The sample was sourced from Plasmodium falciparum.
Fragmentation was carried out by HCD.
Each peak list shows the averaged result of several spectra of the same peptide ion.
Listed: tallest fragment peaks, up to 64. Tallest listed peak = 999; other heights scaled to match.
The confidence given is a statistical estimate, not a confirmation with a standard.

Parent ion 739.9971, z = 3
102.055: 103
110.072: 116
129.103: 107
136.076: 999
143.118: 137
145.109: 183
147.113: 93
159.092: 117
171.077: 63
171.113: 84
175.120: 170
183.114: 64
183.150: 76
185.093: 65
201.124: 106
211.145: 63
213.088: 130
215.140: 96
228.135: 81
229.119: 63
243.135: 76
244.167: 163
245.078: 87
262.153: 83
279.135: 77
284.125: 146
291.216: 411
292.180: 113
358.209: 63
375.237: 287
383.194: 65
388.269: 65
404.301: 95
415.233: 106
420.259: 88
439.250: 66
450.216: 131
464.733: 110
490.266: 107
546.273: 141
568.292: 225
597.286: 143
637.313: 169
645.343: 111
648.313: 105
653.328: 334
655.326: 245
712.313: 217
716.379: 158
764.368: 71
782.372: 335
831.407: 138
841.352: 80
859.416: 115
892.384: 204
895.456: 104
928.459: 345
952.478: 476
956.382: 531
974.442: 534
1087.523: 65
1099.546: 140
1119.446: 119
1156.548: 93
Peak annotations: imm E (102.055), imm Y (136.076), int GL-CO (143.118), tag ion (145.109), int GL (171.113), y1+ (175.120), int LS-H2O (183.114), int LS (201.124), int LE-CO (215.140), int DL (229.119), int LE (243.135), int DE (245.078), y2+ (262.153), y3-NH3+ (358.209), y3+ (375.237), b3+ (450.216), y4+ (490.266), b4+ (597.286), b5-CH4SO+ (648.313), y5+ (653.328), b5+ (712.313), y6-H2O+ (764.368), y6+ (782.372), b6+ (841.352), b7-CH4SO+ (892.384), y7+ (895.456), y8+ (952.478), b7+ (956.382), y9+ (1099.546), b8+ (1119.446)
Call: (+144.10)-SM(+15.99)AFDEDYFGLEYDLSR
ID confidence: secure
Intensity explained: 55%; Species: Plasmodium falciparum